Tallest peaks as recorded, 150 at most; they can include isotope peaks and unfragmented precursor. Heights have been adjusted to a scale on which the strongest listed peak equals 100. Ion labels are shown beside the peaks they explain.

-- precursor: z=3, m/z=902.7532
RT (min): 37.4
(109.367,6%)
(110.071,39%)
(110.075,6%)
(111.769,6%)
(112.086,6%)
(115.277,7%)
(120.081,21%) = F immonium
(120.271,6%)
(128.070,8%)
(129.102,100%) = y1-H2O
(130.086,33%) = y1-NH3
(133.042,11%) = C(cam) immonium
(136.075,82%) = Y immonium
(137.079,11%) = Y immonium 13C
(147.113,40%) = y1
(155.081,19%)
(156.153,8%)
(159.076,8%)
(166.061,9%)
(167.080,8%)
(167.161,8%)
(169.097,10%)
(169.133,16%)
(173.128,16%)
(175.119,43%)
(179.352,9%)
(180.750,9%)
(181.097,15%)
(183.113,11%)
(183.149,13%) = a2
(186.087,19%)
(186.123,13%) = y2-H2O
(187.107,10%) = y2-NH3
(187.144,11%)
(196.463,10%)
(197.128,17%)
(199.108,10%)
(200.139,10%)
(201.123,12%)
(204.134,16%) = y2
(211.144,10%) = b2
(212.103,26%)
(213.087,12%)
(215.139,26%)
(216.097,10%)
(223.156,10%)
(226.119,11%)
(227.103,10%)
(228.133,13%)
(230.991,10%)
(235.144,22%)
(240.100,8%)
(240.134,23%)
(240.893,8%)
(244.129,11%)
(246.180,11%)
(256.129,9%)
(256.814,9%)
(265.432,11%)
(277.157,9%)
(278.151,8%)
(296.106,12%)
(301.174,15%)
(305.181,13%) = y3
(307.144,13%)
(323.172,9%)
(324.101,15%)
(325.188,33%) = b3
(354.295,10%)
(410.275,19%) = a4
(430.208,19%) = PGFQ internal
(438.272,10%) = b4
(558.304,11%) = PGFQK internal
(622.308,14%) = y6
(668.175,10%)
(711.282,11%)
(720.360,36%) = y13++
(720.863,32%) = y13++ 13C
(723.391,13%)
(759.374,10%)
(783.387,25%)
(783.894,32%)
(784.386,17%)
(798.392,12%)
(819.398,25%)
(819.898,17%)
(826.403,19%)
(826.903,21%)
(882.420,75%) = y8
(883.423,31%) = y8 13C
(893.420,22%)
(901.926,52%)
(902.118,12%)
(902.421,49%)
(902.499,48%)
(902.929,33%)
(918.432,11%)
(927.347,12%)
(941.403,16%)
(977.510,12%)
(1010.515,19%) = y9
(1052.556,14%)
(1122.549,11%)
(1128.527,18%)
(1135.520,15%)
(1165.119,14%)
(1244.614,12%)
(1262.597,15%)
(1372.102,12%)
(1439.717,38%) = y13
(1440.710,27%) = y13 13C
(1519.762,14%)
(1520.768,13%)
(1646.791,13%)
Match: LPNIC(+57.02)YYNNDPGFQKPYSETTGK, 0.90
Calculated monoisotopic mass: 2705.2432 Da
Share of listed intensity explained: 36%
Protein match: ATP-dependent zinc metalloprotease FtsH (ftsH, A0A2G9IGA4)
Residues: 552-574
Species: Prevotella intermedia
Residues whose order the peaks leave open: L1-P2, C5-D10, P11-Q14, P16-Y17, S18-T20

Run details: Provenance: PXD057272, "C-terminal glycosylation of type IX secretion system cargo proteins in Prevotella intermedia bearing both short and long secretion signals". This sample is of Prevotella intermedia ATCC 25611 = DSM 20706 origin. The protease here was trypsin. The measurements were made on Orbitrap Fusion Lumos.